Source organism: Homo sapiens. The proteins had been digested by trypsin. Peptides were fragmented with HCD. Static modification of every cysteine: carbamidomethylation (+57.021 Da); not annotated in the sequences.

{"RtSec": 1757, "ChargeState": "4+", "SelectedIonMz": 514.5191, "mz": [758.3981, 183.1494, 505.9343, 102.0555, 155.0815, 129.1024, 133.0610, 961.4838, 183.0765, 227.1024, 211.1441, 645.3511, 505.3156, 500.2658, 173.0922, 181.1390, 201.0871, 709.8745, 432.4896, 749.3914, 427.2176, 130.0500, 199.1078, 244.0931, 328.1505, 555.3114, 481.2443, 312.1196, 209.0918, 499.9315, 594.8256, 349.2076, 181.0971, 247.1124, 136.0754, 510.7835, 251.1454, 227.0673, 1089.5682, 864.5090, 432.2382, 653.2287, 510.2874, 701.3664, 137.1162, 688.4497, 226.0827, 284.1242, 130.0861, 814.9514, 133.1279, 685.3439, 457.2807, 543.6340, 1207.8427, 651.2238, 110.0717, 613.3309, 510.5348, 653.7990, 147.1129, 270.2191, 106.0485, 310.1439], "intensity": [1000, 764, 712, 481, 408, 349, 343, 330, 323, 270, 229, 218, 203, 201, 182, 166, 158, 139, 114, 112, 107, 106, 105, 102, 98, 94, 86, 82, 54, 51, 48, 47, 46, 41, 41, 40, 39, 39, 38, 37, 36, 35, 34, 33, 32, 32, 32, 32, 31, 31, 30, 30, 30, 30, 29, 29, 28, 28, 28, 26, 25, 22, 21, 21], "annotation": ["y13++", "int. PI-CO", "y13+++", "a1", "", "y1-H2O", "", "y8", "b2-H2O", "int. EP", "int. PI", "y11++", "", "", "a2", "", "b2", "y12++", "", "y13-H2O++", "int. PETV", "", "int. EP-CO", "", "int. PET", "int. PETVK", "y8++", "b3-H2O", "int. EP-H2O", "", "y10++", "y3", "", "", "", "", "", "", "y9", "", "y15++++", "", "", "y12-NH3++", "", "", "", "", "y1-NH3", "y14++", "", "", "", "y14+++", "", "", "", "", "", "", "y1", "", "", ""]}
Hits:
  EAEPIPETVKPEEKETTK | secure
Error: +2.6 ppm
Explained intensity: 71%
Bonds covered: 11 of 17
Protein match: Mediator of RNA polymerase II transcription subunit 6 (MED6, O75586)
Protein's organism: Homo sapiens
Measured neutral mass: 2054.047 Da